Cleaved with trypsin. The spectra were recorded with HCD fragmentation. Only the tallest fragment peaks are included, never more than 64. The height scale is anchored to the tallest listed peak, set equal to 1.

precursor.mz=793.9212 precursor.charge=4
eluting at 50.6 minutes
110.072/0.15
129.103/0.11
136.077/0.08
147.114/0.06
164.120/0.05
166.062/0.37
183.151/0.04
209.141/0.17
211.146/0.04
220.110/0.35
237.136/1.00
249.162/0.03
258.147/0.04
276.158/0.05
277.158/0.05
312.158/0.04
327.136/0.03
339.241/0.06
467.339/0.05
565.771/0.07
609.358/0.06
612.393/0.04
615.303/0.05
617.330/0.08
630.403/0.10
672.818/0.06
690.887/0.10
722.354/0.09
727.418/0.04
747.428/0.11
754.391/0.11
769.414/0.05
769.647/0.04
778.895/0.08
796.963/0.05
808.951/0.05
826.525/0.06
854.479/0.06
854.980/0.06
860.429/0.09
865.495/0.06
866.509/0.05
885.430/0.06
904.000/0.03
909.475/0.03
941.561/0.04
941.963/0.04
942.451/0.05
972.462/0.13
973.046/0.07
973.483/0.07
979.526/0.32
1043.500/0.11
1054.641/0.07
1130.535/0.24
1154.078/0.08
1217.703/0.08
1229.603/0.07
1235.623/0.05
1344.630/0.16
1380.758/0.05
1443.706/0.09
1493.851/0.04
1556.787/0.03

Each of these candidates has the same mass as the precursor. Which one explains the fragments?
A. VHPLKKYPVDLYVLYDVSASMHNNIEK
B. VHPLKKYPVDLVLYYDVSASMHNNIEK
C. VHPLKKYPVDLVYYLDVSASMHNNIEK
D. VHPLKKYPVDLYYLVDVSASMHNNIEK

Option D.

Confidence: secure, 99%
Ions assigned: 237.136 -> b2; 979.526 -> y25^3+; 1130.535 -> y10; 209.141 -> a2; 1344.630 -> y12; 110.072 -> immonium H; 972.462 -> y8; 1043.500 -> y9; 754.391 -> y6; 129.103 -> y1-H2O; 630.403 -> internal-PLKKY; 1443.706 -> y13; 860.429 -> y15^2+; 722.354 -> y13^2+; 617.330 -> y5; 1154.078 -> y20^2+; 136.077 -> immonium Y; 778.895 -> y14^2+; 1229.603 -> y11; 565.771 -> y10^2+; 885.430 -> y7; 672.818 -> y12^2+; 339.241 -> internal-PLK; 865.495 -> b14^2+; 147.114 -> y1; 276.158 -> y2; 277.158 -> internal-LY; 467.339 -> internal-PLKK; 615.303 -> y11^2+; 808.951 -> b13^2+; 941.963 -> y16^2+; 258.147 -> y2-H2O; 183.151 -> internal-PL-CO; 211.146 -> internal-PL; 312.158 -> internal-PVD; 727.418 -> b12^2+; 249.162 -> internal-LY-CO; 327.136 -> internal-YY; 1556.787 -> y14; 909.475 -> y23^3+